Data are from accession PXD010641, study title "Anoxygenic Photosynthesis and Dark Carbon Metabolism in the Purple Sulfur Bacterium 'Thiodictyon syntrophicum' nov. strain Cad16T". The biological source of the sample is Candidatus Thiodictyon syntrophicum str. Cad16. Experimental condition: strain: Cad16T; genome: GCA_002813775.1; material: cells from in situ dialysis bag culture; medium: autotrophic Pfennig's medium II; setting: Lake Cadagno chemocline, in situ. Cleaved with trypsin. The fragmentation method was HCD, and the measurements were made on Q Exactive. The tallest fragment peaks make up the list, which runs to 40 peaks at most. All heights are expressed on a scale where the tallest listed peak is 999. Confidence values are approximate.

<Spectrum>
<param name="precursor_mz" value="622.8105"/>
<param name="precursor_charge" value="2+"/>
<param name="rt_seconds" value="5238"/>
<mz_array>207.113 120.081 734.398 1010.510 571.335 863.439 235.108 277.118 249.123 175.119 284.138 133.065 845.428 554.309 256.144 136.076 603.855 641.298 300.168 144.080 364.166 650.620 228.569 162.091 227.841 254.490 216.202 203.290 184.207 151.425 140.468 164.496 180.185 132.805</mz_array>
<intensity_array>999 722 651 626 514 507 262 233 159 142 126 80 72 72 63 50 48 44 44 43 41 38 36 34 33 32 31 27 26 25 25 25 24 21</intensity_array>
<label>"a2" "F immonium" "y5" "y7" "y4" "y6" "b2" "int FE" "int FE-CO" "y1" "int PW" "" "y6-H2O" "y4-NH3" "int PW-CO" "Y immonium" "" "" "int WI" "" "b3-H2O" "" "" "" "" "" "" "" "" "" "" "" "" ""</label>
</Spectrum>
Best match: SFFEYPWIR
P(correct): 0.99
PTMs: none
Formula: C63H81N13O14
Matched intensity: 90%
Protein: Magnesium-protoporphyrin IX monomethyl ester anaerobic oxidative cyclase (THSYN_31385, A0A2K8UIS9)
Position in protein: 433-441
Protein's organism: Candidatus Thiodictyon